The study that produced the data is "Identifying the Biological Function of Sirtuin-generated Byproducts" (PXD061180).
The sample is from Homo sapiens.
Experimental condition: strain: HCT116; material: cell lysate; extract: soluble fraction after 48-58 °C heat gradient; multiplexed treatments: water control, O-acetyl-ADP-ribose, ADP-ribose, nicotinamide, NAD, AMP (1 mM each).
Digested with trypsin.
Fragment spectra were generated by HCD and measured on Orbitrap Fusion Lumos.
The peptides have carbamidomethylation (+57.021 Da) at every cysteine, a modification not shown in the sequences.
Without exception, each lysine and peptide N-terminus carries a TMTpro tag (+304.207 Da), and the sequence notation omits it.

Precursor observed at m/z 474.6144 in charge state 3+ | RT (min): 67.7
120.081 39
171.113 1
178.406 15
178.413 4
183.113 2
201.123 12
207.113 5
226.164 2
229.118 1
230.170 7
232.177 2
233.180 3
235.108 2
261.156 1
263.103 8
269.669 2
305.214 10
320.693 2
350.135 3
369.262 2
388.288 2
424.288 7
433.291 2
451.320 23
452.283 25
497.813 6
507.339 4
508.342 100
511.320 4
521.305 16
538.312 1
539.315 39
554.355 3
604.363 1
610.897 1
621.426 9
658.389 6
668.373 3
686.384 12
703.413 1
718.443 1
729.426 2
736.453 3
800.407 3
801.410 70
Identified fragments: 451.32 y1, 226.16 y1²⁺, 508.34 y2, 621.43 y3, 736.45 y4, 452.28 b1, 539.32 b2, 686.38 b3, 801.41 b4, 718.44 y4-H2O, 521.31 b2-H2O, 668.37 b3-H2O, 424.29 a1, 511.32 a2, 658.39 a3, 171.11 int. LG, 201.12 int. DL-CO, 207.11 int. SF-CO, 229.12 int. DL, 235.11 int. SF, 263.10 int. FD, 350.14 int. SFD, 120.08 imm(F), 305.21 intact tag
Possible sequences:
- FSFDLGK, 98%
Modifications: only the fixed ones
Calculated mass: 1420.8211 Da
Precursor mass error: +0.2 ppm
Protein: Peptidyl-prolyl cis-trans isomerase FKBP4 (FKBP4, Q02790)
Organism: Homo sapiens
Precursor neutral mass: 1420.821 Da